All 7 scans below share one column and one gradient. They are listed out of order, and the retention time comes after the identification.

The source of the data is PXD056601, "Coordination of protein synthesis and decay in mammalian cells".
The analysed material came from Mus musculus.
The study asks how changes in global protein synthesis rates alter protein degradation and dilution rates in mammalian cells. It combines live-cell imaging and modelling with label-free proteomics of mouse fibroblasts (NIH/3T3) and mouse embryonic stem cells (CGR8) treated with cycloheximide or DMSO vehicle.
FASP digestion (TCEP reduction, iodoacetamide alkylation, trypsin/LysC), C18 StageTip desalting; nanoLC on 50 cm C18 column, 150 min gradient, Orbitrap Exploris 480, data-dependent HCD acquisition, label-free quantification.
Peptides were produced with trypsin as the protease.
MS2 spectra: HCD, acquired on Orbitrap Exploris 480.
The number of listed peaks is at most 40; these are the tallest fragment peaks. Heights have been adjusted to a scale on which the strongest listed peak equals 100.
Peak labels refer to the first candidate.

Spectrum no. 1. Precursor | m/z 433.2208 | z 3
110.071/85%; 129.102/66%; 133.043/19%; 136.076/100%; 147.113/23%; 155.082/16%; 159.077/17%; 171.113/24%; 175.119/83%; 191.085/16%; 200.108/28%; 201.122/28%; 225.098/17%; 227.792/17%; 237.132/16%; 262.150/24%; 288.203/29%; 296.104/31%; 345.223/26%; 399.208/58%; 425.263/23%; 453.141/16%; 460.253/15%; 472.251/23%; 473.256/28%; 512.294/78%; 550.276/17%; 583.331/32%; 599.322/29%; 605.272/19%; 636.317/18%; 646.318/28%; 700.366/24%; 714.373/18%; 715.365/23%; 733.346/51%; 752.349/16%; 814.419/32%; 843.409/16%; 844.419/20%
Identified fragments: 175.12: y1, 262.15: y2, 399.21: y3, 200.11: y3²⁺, 512.29: y4, 599.32: y5, 700.37: y6, 814.42: y7, 550.28: y10²⁺, 171.11: a2, 110.07: imm(H)
Best match: TPGEVNTSLHSR
Estimated probability: 99%
Likely also present: KC(cam)YEMASHLR, 3+, precursor 432.20. Ions: 288.20: y2, 425.26: y3, 583.33: y5, 714.37: y6, 843.41: y7
RT (min): 46.0

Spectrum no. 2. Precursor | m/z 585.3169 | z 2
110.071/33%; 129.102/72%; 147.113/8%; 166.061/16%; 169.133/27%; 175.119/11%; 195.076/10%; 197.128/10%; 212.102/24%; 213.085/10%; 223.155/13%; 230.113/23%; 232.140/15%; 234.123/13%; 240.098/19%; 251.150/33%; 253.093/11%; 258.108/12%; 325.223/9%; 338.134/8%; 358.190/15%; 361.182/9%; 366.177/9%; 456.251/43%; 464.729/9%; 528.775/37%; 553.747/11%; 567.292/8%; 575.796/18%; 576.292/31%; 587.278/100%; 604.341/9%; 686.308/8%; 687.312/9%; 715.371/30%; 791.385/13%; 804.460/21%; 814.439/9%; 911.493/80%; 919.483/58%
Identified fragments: 147.11: y1, 604.34: y5, 804.46: y7, 919.48: y8, 528.78: y9²⁺, 251.15: b2, 366.18: b3, 129.10: y1-H2O, 223.16: a2, 110.07: imm(H)
Best match: LHDSLATERK
Estimated probability: 99%
RT (min): 37.7

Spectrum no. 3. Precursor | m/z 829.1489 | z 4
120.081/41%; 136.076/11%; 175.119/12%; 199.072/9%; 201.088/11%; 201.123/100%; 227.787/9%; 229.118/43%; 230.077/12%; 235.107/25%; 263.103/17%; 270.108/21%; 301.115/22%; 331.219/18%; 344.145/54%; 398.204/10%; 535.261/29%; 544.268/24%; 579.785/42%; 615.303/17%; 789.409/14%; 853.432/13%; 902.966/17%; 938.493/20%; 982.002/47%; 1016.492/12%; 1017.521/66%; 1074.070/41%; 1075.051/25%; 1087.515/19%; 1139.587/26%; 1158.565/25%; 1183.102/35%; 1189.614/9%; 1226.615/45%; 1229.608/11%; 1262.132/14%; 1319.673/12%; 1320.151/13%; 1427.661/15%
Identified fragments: 175.12: y1, 331.22: y2, 853.43: y14²⁺, 902.97: y15²⁺, 938.49: y16²⁺, 982.00: y17²⁺, 1017.52: y18²⁺, 1074.07: y19²⁺, 1139.59: y20²⁺, 1183.10: y21²⁺, 1226.62: y22²⁺, 1262.13: y23²⁺, 229.12: b2, 344.15: b3, 201.12: a2, 230.08: int(ND), 235.11: int(DF-CO), 263.10: int(DF), 301.12: int(AND), 120.08: imm(F)
Best match: DLDFANDASSMLASAVEKLNEGFISQNDRR
Estimated probability: 99%
RT (min): 133.7

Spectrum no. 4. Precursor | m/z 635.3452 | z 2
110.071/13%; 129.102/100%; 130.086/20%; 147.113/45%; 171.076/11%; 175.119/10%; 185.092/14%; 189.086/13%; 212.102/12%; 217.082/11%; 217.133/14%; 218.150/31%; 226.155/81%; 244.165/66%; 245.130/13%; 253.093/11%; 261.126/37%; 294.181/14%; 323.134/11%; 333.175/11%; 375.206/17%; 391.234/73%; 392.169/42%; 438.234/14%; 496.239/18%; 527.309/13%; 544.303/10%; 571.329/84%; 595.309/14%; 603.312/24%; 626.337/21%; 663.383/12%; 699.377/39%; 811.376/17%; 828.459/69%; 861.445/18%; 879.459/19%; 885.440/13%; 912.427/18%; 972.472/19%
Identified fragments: 147.11: y1, 294.18: y2, 391.23: y3, 603.31: y5, 828.46: y7, 527.31: y9²⁺, 217.08: b2, 879.46: b8, 129.10: y1-H2O, 130.09: y1-NH3, 861.45: b8-H2O, 189.09: a2, 626.34: parent-H2O²⁺, 438.23: int(PKPD), 663.38: int(PKPKPD)
Best match: ESPKPKPDPFK
Estimated probability: 99%
Likely also present: QTQTSEVYDAK, 2+, precursor 635.30. Ions: 218.15: y2, 333.18: y3, 496.24: y4, 595.31: y5, 912.43: y8
RT (min): 45.7

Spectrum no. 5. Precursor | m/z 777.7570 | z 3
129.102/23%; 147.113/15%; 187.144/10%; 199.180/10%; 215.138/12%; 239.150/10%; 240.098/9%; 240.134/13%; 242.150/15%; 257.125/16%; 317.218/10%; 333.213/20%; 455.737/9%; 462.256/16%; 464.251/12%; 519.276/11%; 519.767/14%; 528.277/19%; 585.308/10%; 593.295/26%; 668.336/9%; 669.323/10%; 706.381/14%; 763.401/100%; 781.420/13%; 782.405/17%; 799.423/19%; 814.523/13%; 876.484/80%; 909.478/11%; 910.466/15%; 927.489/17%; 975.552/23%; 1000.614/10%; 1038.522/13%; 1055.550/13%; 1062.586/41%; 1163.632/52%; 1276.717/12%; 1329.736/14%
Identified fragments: 147.11: y1, 333.21: y3, 462.26: y4, 593.30: y5, 706.38: y6, 763.40: y7, 876.48: y8, 975.55: y9, 1062.59: y10, 1163.63: y11, 1276.72: y12, 799.42: b7, 927.49: b8, 464.25: b8²⁺, 1055.55: b9, 528.28: b9²⁺, 129.10: y1-H2O, 239.15: b2-H2O, 240.13: b2-NH3, 668.34: b6-H2O, 669.32: b6-NH3, 781.42: b7-H2O, 782.41: b7-NH3, 909.48: b8-H2O, 910.47: b8-NH3, 455.74: b8-NH3²⁺, 1038.52: b9-NH3, 519.28: b9-H2O²⁺, 519.77: b9-NH3²⁺, 187.14: int(TL-CO), 215.14: int(TL), 242.15: int(LQ), 257.13: int(QQ)
Best match: QKAQETLQQLTSVLGLMESVK
Estimated probability: 99%
RT (min): 127.3

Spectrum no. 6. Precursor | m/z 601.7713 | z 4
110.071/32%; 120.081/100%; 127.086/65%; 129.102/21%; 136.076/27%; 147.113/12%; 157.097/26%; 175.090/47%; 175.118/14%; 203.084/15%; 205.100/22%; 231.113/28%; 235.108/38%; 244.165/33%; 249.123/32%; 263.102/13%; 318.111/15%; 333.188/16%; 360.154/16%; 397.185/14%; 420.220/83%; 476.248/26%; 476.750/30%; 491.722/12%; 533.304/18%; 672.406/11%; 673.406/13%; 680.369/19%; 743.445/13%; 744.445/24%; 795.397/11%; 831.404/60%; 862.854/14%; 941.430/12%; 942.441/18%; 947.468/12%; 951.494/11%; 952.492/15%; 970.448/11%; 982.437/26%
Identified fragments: 175.12: y1, 333.19: y3, 420.22: y4, 533.30: y5, 680.37: y6, 795.40: y7, 831.40: y14²⁺, 970.45: y16²⁺, 203.08: b2, 318.11: b3, 862.85: b14²⁺, 175.09: a2, 235.11: int(DF-CO), 263.10: int(DF), 110.07: imm(H), 120.08: imm(F), 136.08: imm(Y)
Best match: AMDFYDPARHEEFDFISGTR
Estimated probability: 99%
RT (min): 106.2

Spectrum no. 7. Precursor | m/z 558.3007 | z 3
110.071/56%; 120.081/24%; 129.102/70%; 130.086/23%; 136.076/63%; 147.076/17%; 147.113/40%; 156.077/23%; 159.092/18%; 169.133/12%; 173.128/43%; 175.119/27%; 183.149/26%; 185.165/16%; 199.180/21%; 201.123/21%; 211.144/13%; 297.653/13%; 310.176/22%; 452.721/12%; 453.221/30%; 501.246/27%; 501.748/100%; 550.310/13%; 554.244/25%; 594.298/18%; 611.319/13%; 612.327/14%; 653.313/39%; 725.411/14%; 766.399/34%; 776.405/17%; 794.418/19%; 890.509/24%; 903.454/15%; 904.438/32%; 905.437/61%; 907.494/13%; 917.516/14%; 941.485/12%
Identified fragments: 147.11: y1, 310.18: y2, 554.24: y4, 653.31: y5, 766.40: y6, 594.30: b6, 297.65: b6²⁺, 794.42: b8, 907.49: b9, 129.10: y1-H2O, 130.09: y1-NH3, 147.08: y2-NH3²⁺, 120.08: b3-H2O²⁺, 776.41: b8-H2O, 110.07: imm(H), 136.08: imm(Y)
Best match: KAGHEALSIIVDEYK
Estimated probability: 99%
RT (min): 80.5